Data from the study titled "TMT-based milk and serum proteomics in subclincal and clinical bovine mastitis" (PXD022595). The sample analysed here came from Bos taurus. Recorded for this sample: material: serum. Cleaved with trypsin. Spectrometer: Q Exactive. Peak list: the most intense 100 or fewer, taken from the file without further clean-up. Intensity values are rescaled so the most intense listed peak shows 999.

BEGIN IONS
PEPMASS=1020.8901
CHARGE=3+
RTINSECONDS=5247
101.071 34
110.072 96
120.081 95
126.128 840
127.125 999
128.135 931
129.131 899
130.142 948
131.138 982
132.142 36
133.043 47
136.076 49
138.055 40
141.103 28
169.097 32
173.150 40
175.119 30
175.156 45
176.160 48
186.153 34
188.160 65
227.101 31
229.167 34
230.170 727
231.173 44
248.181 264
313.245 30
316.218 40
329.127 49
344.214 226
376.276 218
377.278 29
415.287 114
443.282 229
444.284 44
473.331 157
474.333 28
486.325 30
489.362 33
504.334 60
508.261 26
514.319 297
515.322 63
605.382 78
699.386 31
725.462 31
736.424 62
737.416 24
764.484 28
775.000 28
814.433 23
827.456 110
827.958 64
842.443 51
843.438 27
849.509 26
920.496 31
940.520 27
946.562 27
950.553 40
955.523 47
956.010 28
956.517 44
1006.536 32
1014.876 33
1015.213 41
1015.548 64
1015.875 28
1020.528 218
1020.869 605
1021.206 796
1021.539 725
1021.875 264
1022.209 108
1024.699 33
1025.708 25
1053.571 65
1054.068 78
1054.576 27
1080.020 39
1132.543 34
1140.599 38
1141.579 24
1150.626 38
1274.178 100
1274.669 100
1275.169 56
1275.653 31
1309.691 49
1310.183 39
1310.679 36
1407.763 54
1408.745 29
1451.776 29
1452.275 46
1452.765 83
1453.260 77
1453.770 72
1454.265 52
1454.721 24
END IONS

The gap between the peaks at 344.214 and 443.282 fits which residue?
Gap: 99.068 | Match: valine (V) | Residue mass: 99.068

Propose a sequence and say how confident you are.
1) [TMT6plex]-NVAPAC[Carbamidomethyl]LPEK[TMT6plex]DWAEATLMTQK[TMT6plex] [very high, 99%]

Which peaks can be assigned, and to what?
127.125 = reporter ion, 131.138 = reporter ion, 130.142 = reporter ion, 128.135 = reporter ion, 129.131 = reporter ion, 126.128 = reporter ion, 230.170 = cleaved tag, 514.319 = b3, 443.282 = b2, 344.214 = b1, 376.276 = y1, 415.287 = a2, 827.456 = b11++, 1274.178 = y18++, 1054.068 = y14++ 13C, 605.382 = y3, 1053.571 = y14++, 827.958 = b11++ 13C, 1015.548 = parent-H2O+++ 13C2, 515.322 = b3 13C, 736.424 = y4, 504.334 = y2, 1407.763 = y10, 842.443 = b6, 329.127 = PAC[Carbamidomethyl] internal, 1309.691 = y19++, 133.043 = C(cam) immonium, 955.523 = b7, 444.284 = b2 13C, 231.173 = cleaved tag 13C, 956.517 = b13++ 13C, 1015.213 = parent-H2O+++ 13C, 316.218 = a1, 950.553 = y6, 1310.183 = y19++ 13C, 1150.626 = y8, 1310.679 = y19++ 13C2, 132.142 = reporter ion 13C, 101.071 = Q immonium, 1014.876 = parent-H2O+++, 169.097 = AP internal, 227.101 = PE internal, 920.496 = b12++, 699.386 = PEK[TMT6plex]D internal, 486.325 = a3, 377.278 = y1 13C, 141.103 = AP-CO internal, 956.010 = b13++, 1015.875 = parent-H2O+++ 13C3, 940.520 = y12++, 1054.576 = y14++ 13C2, 849.509 = y5

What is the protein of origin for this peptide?
Coagulation factor X (F10, P00743), residues 336 to 356; the same sequence is also encoded elsewhere (other genes: 1).